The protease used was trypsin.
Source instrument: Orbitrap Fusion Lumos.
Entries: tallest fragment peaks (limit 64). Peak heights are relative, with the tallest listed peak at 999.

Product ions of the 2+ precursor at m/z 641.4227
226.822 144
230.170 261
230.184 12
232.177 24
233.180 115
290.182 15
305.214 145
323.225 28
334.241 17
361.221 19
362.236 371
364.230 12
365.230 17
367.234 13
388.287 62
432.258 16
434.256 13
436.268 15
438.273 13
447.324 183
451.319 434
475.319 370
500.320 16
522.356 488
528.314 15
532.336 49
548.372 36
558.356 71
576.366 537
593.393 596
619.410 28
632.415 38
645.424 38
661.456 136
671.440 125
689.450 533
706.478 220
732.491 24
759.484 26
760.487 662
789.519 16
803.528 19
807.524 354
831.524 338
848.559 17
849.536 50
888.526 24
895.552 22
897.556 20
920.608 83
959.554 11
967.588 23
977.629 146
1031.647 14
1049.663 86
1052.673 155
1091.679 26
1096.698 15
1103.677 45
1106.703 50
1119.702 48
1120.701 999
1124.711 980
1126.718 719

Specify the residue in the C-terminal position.
Lysine [K].

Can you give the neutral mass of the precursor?
1280.831 Da, from (m/z − 1.00728) × 2.

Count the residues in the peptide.
7 residues long.

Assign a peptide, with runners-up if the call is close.
[TMTpro]-GITIAAK[TMTpro]
Confidence: high, 99%

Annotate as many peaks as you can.
* 305.214 = tag ion
* 334.241 = a1
* 362.236 = b1
* 447.324 = a2
* 451.319 = y1
* 475.319 = b2
* 522.356 = y2
* 548.372 = a3
* 558.356 = b3-H2O
* 576.366 = b3
* 593.393 = y3
* 632.415 = precursor-H2O²⁺
* 661.456 = a4
* 671.440 = b4-H2O
* 689.450 = b4
* 706.478 = y4
* 732.491 = a5
* 760.487 = b5
* 789.519 = y5-H2O
* 803.528 = a6
* 807.524 = y5
* 831.524 = b6
* 920.608 = y6

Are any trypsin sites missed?
There are none.

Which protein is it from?
Large ribosomal subunit assembly factor BipA (typA, Q6MRF0), residues 56 to 62.

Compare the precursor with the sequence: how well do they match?
The error is -0.4 ppm relative to the theoretical m/z of 641.4229.

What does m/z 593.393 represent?
It is y3 at m/z 593.393: the last 3 residues (AAK), charge 1+.